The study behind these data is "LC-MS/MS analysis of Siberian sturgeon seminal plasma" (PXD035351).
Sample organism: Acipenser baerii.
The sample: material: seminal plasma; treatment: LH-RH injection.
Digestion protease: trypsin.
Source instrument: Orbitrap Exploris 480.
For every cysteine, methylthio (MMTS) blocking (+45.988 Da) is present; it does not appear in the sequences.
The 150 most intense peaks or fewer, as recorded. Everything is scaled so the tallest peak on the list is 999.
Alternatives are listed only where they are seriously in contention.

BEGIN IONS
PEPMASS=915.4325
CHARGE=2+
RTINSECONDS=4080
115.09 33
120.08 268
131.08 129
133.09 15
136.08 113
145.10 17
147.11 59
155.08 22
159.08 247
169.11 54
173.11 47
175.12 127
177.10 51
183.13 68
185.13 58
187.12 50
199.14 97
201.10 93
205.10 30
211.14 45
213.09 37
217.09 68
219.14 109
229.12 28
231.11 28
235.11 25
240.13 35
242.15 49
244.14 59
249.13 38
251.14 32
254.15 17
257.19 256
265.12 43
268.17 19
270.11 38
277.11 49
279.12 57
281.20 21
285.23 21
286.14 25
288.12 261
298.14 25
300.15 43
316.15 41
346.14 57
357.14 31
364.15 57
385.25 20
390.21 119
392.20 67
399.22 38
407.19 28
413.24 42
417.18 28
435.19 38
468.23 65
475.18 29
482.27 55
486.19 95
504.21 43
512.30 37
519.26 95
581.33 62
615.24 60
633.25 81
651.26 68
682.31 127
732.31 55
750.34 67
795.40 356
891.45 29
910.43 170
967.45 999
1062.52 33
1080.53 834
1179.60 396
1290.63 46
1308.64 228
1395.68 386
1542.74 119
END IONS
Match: SAEFSEVLGDLYESQR (confidence 99%)
Modified residues: none; Theoretical neutral mass: 1828.8479 Da; Precursor mass error: +1.4 ppm; Intensity explained: 68%; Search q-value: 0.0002; Precursor neutral mass: 1828.850 Da
Matched peaks:
- 175.12: y1 +R
- 390.21: y3 +SQ
- 519.26: y4 +E
- 682.31: y5 +Y
- 795.40: y6 +L
- 910.43: y7 +D
- 967.45: y8 +G
- 1080.53: y9 +L
- 1179.60: y10 +V
- 1308.64: y11 +E
- 1395.68: y12 +S
- 1542.74: y13 +F
- 288.12: b3 +SAE
- 435.19: b4 +F
- 651.26: b6 +SE
- 750.34: b7 +V
- 1062.52: y9-H2O
- 1290.63: y11-H2O
- 270.11: b3-H2O
- 417.18: b4-H2O
- 504.21: b5-H2O
- 633.25: b6-H2O
- 732.31: b7-H2O
- 131.08: a2
- 407.19: a4
- 229.12: internal-EV
- 235.11: internal-FS
- 298.14: internal-SEV-H2O
- 316.15: internal-SEV
- 346.14: internal-EFS-H2O
- 364.15: internal-EFS
- 399.22: internal-EVLG
- 120.08: immonium F
- 136.08: immonium Y